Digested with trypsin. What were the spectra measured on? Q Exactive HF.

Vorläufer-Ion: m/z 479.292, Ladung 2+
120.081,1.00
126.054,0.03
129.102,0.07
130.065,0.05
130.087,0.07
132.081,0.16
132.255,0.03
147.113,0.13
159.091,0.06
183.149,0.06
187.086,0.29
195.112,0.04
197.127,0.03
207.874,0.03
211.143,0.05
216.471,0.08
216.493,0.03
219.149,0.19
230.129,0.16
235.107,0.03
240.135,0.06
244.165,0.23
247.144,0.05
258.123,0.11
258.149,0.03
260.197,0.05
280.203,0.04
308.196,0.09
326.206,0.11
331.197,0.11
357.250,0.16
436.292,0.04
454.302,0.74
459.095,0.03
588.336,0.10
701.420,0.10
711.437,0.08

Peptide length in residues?
It contains 9 residues.

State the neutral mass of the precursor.
Take the m/z, subtract 1.00728, multiply what remains by 2, and you get 956.569 Da.

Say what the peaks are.
120.081 imm F | 129.102 y1-H2O | 130.087 y1-NH3 | 147.113 y1 | 183.149 internal-IP-CO | 195.112 internal-PP | 211.143 internal-IP | 219.149 a2 | 235.107 internal-FS | 247.144 b2 | 260.197 y2 | 308.196 internal-IPP | 357.250 y3 | 436.292 y4-H2O | 454.302 y4 | 711.437 y7

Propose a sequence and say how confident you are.
VFSGIPPIK
ID confidence: almost certain, 99%

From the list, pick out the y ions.
y1, y2, y3, y4 and y7.

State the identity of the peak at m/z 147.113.
The ion y1 accounts for m/z 147.113: the last residue (K), charge 1+.

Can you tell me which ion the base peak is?
Peak m/z 120.081 -> imm F: the immonium ion of phenylalanine.

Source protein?
1-deoxy-D-xylulose-5-phosphate synthase (dxs, B4EU31, Proteus mirabilis), residues 215 to 223.